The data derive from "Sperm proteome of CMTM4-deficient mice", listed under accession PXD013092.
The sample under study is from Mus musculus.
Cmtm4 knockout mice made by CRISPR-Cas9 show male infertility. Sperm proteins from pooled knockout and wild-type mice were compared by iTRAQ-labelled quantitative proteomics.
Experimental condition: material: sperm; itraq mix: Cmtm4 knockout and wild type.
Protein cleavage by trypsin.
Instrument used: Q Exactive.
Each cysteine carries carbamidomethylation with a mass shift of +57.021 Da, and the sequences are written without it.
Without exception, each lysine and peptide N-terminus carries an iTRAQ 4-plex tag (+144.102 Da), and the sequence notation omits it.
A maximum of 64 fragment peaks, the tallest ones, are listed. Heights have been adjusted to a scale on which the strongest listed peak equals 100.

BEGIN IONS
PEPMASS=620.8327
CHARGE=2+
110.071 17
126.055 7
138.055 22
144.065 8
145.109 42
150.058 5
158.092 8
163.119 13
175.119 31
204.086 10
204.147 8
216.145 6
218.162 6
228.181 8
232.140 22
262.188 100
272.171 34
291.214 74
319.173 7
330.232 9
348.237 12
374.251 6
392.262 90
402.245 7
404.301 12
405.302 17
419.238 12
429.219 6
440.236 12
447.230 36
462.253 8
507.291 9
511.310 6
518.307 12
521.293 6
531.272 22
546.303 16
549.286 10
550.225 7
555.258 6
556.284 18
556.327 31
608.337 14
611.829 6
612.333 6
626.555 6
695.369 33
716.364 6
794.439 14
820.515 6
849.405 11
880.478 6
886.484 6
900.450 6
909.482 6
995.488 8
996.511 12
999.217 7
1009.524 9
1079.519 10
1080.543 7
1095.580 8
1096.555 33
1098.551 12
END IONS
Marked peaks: y1 291.214; y2 392.262; y3 507.291; y4 608.337; y5 695.369; y6 794.439; y8 1009.524; b1 232.140; b2 319.173; b3 447.230; b4 546.303; b7 849.405; y2-H2O 374.251; b3-H2O 429.219; b6-H2O 716.364; a1 204.147; a3 419.238; a4 518.307; p-H2O²⁺ 611.829; tag ion 145.109; p-H2O²⁺ iso1 612.333
Possible identities:
* SSQVSTDTK | confident
PTMs: only the fixed ones | Monoisotopic mass: 1239.6550 Da | Precursor error: -3.4 ppm | Intensity explained: 43% | Protein: Predicted gene, 50092 (Gm50092, A0A3Q4EGK1) | Protein positions: 115-123 | Peptide ends: one end was not made by the enzyme